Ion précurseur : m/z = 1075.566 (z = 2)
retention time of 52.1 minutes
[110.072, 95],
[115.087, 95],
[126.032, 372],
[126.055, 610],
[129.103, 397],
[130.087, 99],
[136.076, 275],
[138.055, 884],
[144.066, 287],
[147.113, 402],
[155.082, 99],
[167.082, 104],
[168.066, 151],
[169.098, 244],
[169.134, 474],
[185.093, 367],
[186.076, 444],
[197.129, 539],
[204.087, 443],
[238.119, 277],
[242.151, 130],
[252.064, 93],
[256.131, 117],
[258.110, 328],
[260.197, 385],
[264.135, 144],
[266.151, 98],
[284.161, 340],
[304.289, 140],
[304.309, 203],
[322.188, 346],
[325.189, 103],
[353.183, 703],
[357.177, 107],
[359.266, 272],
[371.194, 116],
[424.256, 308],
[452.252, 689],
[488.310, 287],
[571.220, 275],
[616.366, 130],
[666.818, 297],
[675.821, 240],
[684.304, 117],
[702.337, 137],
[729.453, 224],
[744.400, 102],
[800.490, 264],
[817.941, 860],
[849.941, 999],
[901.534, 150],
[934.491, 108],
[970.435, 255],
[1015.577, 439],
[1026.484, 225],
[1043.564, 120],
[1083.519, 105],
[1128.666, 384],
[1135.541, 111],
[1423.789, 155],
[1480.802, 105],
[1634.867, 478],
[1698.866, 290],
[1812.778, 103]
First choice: VPSPAP[+15.9949]GGPMDINTALQEVLK
Certainty: weak
Competing matches: VPSPAPGGPM[+15.9949]DINTALQEVLK (very weak); VPSPAPGGP[+15.9949]MDINTALQEVLK (very weak)
The site of the modification is ambiguous.
Taxon: Exaiptasia diaphana
Ion assignments for the first candidate:
[110.072, 95] unknown,
[115.087, 95] unknown,
[126.032, 372] unknown,
[126.055, 610] unknown,
[129.103, 397] y1-H2O,
[130.087, 99] y1-NH3,
[136.076, 275] unknown,
[138.055, 884] unknown,
[144.066, 287] unknown,
[147.113, 402] y1,
[155.082, 99] unknown,
[167.082, 104] unknown,
[168.066, 151] unknown,
[169.098, 244] unknown,
[169.134, 474] a2,
[185.093, 367] unknown,
[186.076, 444] unknown,
[197.129, 539] b2,
[204.087, 443] unknown,
[238.119, 277] int. SPA-H2O,
[242.151, 130] unknown,
[252.064, 93] unknown,
[256.131, 117] int. SPA,
[258.110, 328] unknown,
[260.197, 385] y2,
[264.135, 144] unknown,
[266.151, 98] b3-H2O,
[284.161, 340] b3,
[304.289, 140] unknown,
[304.309, 203] unknown,
[322.188, 346] unknown,
[325.189, 103] unknown,
[353.183, 703] int. PSPA,
[357.177, 107] int. QEV,
[359.266, 272] y3,
[371.194, 116] int. LQE,
[424.256, 308] a5,
[452.252, 689] b5,
[488.310, 287] y4,
[571.220, 275] int. P[+15.9949]GGPMD,
[616.366, 130] y5,
[666.818, 297] unknown,
[675.821, 240] unknown,
[684.304, 117] unknown,
[702.337, 137] unknown,
[729.453, 224] y6,
[744.400, 102] unknown,
[800.490, 264] y7,
[817.941, 860] unknown,
[849.941, 999] y16++,
[901.534, 150] y8,
[934.491, 108] unknown,
[970.435, 255] unknown,
[1015.577, 439] y9,
[1026.484, 225] unknown,
[1043.564, 120] unknown,
[1083.519, 105] unknown,
[1128.666, 384] y10,
[1135.541, 111] b12,
[1423.789, 155] unknown,
[1480.802, 105] unknown,
[1634.867, 478] unknown,
[1698.866, 290] y16,
[1812.778, 103] unknown

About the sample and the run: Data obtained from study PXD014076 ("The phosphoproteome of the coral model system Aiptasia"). The origin of the sample is Exaiptasia diaphana. Sample conditions: material: whole anemones; extract: TiO2 phosphopeptide enrichment after high pH fractionation. The digest was prepared with trypsin. Fragmentation by HCD.